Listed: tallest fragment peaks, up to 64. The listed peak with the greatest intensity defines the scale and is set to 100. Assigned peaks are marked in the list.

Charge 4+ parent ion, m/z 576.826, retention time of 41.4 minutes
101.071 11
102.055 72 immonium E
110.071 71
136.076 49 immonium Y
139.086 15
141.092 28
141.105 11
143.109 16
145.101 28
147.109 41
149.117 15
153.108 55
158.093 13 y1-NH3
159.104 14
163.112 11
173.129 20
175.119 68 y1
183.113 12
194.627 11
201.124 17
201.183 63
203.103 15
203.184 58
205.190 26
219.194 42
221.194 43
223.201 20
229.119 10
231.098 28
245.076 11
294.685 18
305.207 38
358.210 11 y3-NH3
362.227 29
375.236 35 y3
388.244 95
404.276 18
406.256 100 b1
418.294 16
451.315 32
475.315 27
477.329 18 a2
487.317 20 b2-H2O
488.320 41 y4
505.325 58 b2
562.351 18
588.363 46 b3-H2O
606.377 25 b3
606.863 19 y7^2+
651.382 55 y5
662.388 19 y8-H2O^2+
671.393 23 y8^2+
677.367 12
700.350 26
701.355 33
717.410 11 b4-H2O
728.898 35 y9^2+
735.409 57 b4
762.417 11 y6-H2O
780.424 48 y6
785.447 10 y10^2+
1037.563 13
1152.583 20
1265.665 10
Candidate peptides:
1. [iTRAQ8plex]-TVTEIDEK[iTRAQ8plex]EYISLR: 99%
Molecular formula: C88[13C]14H170N24[15N]2O33 | Calculated monoisotopic mass: 2303.2834 Da | Bond coverage: 12 of 13 | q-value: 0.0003 | Precursor neutral mass: 2303.275 Da | Order taken from the database: S12-L13

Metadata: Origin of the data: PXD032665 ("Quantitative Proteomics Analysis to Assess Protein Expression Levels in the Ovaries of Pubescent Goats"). The sample under study is from Capra hircus. Conditions of this sample: strain: Anhui white goat; material: ovary; itraq mix: prepubertal and pubertal ovaries. The protease used was trypsin. Instrument: Q Exactive HF.